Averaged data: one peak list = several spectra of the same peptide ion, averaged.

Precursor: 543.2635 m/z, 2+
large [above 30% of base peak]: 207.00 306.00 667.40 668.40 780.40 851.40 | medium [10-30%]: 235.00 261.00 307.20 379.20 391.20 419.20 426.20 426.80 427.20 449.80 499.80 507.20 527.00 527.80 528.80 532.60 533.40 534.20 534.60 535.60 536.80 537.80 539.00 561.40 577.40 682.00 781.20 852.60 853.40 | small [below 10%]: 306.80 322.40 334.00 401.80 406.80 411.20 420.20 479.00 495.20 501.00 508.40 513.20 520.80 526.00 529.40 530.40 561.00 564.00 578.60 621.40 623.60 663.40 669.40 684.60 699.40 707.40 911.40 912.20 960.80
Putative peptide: SFAIC(+57.02)QGFR 0.99
Modifications: carbamidomethylation on C5; Formula: C48H72N14O13S
Ion assignments: 667.40 = y5+, 851.40 = y7+, 668.40 = y5+ isotope, 780.40 = y6+, 306.00 = b3+, 207.00 = a2+, 235.00 = b2+, 852.60 = y7+ isotope, 534.20 = prec-H2O++, 426.20 = y7++, 419.20 = b4+, 379.20 = y3+, 507.20 = y4+, 499.80 = y8++, 707.40 = b6+, 911.40 = b8+, 334.00 = y5++

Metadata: Sample from Danio rerio. The experiment used CID for fragmentation. Expect fragment mass errors of up to 0.5 m/z.